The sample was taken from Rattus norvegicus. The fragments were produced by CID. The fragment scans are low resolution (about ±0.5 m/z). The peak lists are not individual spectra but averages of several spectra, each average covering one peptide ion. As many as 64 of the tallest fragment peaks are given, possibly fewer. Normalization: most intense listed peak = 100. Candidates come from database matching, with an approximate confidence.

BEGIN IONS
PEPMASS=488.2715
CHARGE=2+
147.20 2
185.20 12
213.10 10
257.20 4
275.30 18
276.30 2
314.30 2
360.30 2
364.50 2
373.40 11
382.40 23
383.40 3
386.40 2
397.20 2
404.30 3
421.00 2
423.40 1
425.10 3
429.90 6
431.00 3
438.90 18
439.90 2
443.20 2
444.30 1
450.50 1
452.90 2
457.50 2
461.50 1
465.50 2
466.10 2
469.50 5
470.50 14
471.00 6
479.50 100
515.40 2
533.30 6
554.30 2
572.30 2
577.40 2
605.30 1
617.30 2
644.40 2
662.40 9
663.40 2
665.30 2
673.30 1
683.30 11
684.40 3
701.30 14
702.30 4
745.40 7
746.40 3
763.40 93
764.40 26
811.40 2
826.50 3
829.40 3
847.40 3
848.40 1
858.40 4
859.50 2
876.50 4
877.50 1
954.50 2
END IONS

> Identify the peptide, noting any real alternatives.
VLTEEEKK - 0.99

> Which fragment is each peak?
m/z 479.50: precursor-H2O 2+
m/z 763.40: y6
m/z 764.40: y6 M+1
m/z 382.40: y6 2+
m/z 275.30: y2
m/z 438.90: y7 2+
m/z 701.30: b6
m/z 185.20: a2
m/z 683.30: b6-H2O
m/z 373.40: y6-H2O 2+
m/z 213.10: b2
m/z 662.40: y5
m/z 745.40: y6-H2O
m/z 533.30: y4
m/z 702.30: b6 M+1
m/z 876.50: y7
m/z 257.20: y2-H2O
m/z 858.40: y7-H2O
m/z 404.30: y3
m/z 684.40: b6-H2O M+1
m/z 829.40: b7
m/z 314.30: b3
m/z 554.30: b5-H2O
m/z 147.20: y1
m/z 663.40: y5 M+1
m/z 644.40: y5-H2O
m/z 877.50: y7 M+1

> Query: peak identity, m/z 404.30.
The ion at m/z 404.30 is y3, corresponding to the last 3 residues (EKK), charge 1+.

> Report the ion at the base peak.
The annotation at m/z 479.50 is precursor-H2O 2+, which stands for the whole peptide after loss of water.

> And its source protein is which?
Secretogranin-1 (Chgb, O35314), residues 645 to 652.